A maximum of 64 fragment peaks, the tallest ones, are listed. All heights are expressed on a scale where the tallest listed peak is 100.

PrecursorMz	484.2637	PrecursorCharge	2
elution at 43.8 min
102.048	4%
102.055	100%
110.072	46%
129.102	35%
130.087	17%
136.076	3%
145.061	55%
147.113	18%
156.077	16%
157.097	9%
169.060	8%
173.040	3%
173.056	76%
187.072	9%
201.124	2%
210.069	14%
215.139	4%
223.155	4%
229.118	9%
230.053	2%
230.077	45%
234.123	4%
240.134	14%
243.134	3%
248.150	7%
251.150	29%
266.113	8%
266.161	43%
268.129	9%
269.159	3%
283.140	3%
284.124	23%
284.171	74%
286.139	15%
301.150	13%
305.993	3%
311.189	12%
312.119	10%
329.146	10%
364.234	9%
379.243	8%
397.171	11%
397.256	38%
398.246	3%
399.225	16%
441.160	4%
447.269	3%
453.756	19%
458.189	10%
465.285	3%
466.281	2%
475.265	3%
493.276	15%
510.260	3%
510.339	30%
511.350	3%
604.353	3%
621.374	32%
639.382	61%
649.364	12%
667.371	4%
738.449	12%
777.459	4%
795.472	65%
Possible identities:
1. (carb)-EGVEILHK: fairly high
Elemental formula: C42H70N12O14
Monoisotopic mass: 966.5134 Da
Precursor mass error: -0.6 ppm
Explained intensity: 82%
Protein's organism: Clostridioides difficile
Order not shown by the fragments: none
Annotation: 102.055 (immonium E); 110.072 (immonium H); 129.102 (y1-H2O); 130.087 (y1-NH3); 145.061 (a1); 147.113 (y1); 157.097 (int(GV)); 173.056 (b1); 201.124 (int(VE-CO)); 215.139 (int(EI-CO)); 223.155 (int(LH-CO)); 229.118 (int(VE)); 230.077 (b2); 243.134 (int(EI)); 251.150 (int(LH)); 266.161 (y2-H2O); 268.129 (int(GVE-H2O)); 284.171 (y2); 286.139 (int(GVE)); 301.150 (a3); 311.189 (y5-H2O²⁺); 329.146 (b3); 364.234 (int(ILH)); 379.243 (y3-H2O); 397.256 (y3); 399.225 (int(GVEI)); 458.189 (b4); 493.276 (int(EILH)); 510.339 (y4); 621.374 (y5-H2O); 639.382 (y5); 738.449 (y6); 777.459 (y7-H2O); 795.472 (y7)

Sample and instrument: Species of origin: Clostridioides difficile 630. Sample conditions: strain: 630; material: spores; extract: total spore proteins, urea 8 M. The digestion used trypsin. Instrument: Q Exactive HF, HCD.